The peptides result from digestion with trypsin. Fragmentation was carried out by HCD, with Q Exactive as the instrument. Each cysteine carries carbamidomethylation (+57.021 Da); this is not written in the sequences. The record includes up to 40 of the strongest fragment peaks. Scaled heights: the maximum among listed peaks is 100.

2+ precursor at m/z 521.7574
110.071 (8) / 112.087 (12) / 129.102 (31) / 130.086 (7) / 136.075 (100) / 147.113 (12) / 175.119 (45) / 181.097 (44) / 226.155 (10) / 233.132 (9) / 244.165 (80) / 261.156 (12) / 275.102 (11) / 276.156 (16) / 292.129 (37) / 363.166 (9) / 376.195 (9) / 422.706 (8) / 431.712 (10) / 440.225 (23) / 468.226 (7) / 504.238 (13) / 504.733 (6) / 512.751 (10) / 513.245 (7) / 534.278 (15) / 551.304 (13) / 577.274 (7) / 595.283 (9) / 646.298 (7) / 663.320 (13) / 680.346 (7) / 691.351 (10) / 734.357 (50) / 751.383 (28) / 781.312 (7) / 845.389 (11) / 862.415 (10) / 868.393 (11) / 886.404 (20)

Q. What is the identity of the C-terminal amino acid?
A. That is arginine (R).

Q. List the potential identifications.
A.
1) YQAEGYRR	99%

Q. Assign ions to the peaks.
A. 136.075 imm(Y) | 734.357 y6-NH3 | 175.119 y1 | 292.129 b2 | 751.383 y6 | 440.225 y7²⁺ | 276.156 y4²⁺ | 534.278 y4-NH3 | 551.304 y4 | 663.320 y5-NH3 | 112.087 imm(R-NH3) | 275.102 b2-NH3 | 868.393 b7 | 862.415 y7-NH3 | 431.712 y7-NH3²⁺ | 512.751 prec-H2O²⁺ | 363.166 b3 | 376.195 y6²⁺ | 513.245 prec-NH3²⁺ | 680.346 y5

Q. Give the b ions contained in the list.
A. b2, b3 and b7.

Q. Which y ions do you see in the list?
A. y1, y4, y5, y6 and y7.